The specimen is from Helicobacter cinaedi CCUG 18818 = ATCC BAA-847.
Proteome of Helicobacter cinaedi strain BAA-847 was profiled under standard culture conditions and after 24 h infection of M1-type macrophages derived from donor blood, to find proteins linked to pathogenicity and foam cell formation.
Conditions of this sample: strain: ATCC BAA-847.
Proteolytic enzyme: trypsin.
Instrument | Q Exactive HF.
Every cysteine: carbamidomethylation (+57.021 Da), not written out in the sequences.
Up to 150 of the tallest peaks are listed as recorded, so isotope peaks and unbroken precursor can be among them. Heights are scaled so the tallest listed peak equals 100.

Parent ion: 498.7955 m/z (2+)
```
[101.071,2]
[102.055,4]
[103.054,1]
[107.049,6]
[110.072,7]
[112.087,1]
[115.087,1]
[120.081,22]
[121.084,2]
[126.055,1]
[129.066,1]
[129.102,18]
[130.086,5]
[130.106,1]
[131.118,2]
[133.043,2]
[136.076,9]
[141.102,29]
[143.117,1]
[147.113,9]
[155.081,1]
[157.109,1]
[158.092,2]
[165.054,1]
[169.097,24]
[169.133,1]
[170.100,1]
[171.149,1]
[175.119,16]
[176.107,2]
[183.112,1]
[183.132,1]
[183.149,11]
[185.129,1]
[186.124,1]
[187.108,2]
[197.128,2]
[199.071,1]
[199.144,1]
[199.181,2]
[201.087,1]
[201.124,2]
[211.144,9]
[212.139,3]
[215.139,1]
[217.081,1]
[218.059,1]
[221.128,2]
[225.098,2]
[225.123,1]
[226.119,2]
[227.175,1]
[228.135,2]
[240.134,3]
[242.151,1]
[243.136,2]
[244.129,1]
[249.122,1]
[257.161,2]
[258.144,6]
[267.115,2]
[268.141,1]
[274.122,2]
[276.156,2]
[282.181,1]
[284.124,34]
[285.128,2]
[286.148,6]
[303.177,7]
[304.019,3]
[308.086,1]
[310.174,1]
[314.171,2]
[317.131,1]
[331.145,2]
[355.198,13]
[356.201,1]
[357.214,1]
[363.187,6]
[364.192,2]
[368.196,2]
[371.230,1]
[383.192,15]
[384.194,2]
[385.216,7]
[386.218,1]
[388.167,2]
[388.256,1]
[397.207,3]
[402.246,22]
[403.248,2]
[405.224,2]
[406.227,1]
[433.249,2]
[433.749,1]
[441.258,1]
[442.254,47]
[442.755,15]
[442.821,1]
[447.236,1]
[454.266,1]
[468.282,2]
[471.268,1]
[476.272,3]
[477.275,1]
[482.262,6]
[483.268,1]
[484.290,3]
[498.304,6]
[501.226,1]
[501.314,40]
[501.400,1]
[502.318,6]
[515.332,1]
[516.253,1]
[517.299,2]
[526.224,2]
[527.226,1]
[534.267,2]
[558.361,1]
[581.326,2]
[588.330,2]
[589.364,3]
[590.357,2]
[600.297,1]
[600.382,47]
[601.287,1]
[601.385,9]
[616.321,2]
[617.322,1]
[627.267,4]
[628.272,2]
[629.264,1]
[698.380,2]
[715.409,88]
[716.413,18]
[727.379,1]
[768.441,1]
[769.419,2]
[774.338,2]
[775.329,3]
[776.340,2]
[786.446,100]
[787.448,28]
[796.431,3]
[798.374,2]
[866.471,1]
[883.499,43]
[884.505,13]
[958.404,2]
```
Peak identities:
| m/z | ion |
|---|---|
| 175.119 | y1 |
| 303.177 | y2 |
| 402.246 | y3 |
| 501.314 | y4 |
| 600.382 | y5 |
| 715.409 | y6 |
| 786.446 | y7 |
| 883.499 | y8 |
| 442.254 | y8++ |
| 211.144 | b2 |
| 282.181 | b3 |
| 397.207 | b4 |
| 157.109 | y1-H2O |
| 158.092 | y1-NH3 |
| 286.148 | y2-NH3 |
| 385.216 | y3-NH3 |
| 484.290 | y4-NH3 |
| 698.380 | y6-NH3 |
| 768.441 | y7-H2O |
| 769.419 | y7-NH3 |
| 866.471 | y8-NH3 |
| 433.249 | y8-H2O++ |
| 183.149 | a2 |
| 141.102 | internal PA-CO |
| 169.097 | internal PA |
| 171.149 | internal VV-CO |
| 199.144 | internal VV |
| 228.135 | internal VQ |
| 284.124 | internal PAD |
| 314.171 | internal DVV |
| 383.192 | internal PADV |
| 482.262 | internal PADVV |
| 581.326 | internal PADVVV |
| 101.071 | imm(Q) |
| 112.087 | imm(R-NH3) |
| 170.100 | internal PA 13C |
| 285.128 | internal PAD 13C |
| 384.194 | internal PADV 13C |
| 386.218 | y3-NH3 13C |
| 403.248 | y3 13C |
| 433.749 | y8-H2O++ 13C |
| 442.755 | y8++ 13C |
| 483.268 | internal PADVV 13C |
| 502.318 | y4 13C |
| 601.385 | y5 13C |
| 716.413 | y6 13C |
| 787.448 | y7 13C |
| 884.505 | y8 13C |
Plausible peptides:
* IPADVVVQR	99%
Elemental formula: C44H77N13O13
Precursor error: +0.1 ppm
Share of listed intensity explained: 73%
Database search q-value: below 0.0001
Precursor neutral mass: 995.576 Da